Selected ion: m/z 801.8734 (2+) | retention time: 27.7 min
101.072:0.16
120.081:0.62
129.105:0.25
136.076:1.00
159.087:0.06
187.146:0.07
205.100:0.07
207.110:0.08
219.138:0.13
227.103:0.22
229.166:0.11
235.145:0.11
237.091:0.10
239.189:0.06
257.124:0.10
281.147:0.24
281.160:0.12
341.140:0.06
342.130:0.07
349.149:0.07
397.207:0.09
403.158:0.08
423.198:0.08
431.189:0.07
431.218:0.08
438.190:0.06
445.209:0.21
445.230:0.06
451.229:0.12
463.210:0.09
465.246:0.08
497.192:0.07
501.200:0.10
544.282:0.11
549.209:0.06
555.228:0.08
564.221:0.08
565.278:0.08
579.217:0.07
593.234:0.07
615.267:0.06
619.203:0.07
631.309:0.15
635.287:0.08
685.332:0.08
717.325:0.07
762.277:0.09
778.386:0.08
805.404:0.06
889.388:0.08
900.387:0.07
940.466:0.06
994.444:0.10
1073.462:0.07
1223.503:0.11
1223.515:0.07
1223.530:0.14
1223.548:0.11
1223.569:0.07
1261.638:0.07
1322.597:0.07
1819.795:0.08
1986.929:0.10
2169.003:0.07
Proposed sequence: IPSM[+15.9949]VSFTDNDVYV, probability 98%
Formula: C71H107N15O25S; Theoretical neutral mass: 1601.7283 Da; Mass error: +2.4 ppm; Bonds covered: 7 of 13; Protein match: Heat shock 70 kDa protein 13 (HSPA13, P48723); Species: Homo sapiens; Measured neutral mass: 1601.732 Da
Marked peaks:
120.081	F immonium
136.076	Y immonium
281.147	y2
431.189	int. PSM[+15.9949]V
445.209	b4
544.282	b5
631.309	b6
778.386	b7
994.444	b9
1223.530	b11
1322.597	b12

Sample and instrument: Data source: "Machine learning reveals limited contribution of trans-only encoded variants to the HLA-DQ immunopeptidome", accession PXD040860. Source organism: Homo sapiens. The peptides were not produced by a protease digestion step. Analysis was carried out on TripleTOF 5600.